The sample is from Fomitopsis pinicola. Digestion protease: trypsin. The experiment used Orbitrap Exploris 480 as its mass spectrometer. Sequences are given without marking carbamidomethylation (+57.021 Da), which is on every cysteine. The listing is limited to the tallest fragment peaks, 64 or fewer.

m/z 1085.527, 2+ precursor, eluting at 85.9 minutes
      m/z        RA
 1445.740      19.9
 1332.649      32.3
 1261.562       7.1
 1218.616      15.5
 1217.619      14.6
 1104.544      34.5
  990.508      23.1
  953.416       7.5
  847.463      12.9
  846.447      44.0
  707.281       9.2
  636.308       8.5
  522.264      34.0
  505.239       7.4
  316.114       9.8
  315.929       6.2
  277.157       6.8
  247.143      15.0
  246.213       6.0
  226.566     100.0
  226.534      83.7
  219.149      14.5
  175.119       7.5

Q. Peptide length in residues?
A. 19 residues long.

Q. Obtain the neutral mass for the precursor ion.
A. Mass (neutral) 2169.039 Da, computed as (m/z − 1.00728) × 2.

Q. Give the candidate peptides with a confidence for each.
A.
- VFAEDYLDINGSPINPYSR (near certain, 99%)

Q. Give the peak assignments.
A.
ion	m/z
y1 +R	175.119
y4 +PYS	522.264
y5 +N	636.308
y7 +PI	846.447
y9 +GS	990.508
y10 +N	1104.544
y11 +I	1217.619
y12 +D	1332.649
y13 +L	1445.740
b2 +VF	247.143
b8	953.416
y4-NH3	505.239
a2	219.149
internal AED	316.114
y11 isotope	1218.616

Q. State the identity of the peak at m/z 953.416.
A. The m/z 953.416 peak is b8, meaning the first 8 residues (VFAEDYLD), charge 1+.

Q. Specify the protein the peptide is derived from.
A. Vacuolar proton pump subunit B (DAEQUDRAFT_748631, A0A165TQL9, Daedalea quercina), residues 130 to 148 (shared; other genes: 1).

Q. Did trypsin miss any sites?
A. Zero.

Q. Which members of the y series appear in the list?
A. y1, y4, y5, y7, y9, y10, y11, y12 and y13.